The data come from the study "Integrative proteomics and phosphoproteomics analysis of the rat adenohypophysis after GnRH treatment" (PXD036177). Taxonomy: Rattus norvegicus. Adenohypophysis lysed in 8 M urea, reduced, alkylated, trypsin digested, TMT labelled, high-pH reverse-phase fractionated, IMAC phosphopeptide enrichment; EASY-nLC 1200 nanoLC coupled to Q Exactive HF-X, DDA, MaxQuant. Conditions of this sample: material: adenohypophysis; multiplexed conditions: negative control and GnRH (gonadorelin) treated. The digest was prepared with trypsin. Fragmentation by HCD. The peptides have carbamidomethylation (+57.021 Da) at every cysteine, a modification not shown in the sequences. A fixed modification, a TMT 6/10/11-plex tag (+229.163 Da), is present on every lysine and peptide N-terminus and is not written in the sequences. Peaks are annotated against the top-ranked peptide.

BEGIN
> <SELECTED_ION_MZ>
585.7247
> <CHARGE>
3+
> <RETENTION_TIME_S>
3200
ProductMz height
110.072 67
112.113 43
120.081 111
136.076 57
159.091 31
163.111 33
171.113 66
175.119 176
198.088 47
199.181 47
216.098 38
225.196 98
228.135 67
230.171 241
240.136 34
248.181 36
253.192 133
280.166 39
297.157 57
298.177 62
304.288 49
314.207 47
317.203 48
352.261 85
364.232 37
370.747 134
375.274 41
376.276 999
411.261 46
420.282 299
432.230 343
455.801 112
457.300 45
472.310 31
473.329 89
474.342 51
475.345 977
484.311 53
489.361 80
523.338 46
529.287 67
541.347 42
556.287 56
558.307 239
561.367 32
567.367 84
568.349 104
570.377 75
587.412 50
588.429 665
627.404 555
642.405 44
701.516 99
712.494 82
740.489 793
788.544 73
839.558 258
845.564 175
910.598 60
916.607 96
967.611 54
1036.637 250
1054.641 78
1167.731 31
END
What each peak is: 376.276 -> y_1 +K, 475.345 -> y_2 +V, 588.429 -> y_3 +L, 701.516 -> y_4 +L, 788.544 -> y_5 +S, 845.564 -> y_6 +G, 916.607 -> y_7 +A, 457.300 -> b_3 +GLG, 570.377 -> b_4 +L, 627.404 -> b_5 +G, 740.489 -> b_6 +I, 839.558 -> b_7 +V, 910.598 -> b_8 +A, 967.611 -> b_9 +G, 1054.641 -> b_10 +S, 1167.731 -> b_11 +L, 1036.637 -> b_10-H2O, 712.494 -> a_6, 171.113 -> int LG, 198.088 -> int AGS-H2O, 216.098 -> int AGS, 228.135 -> int GLG, 314.207 -> int SLL, 230.171 -> cleaved tag
Interpretation: GLGLGIVAGSLLVK
Certainty: firm, 99%
Lower-ranked matches: n/a
PTMs: only the fixed ones | Chemical formula: C76[13C]8H149N17[15N]2O20 | Precursor mass error: +5.0 ppm | Cleavages seen: 11 of 13 | Stretches of unproven order: G1-G3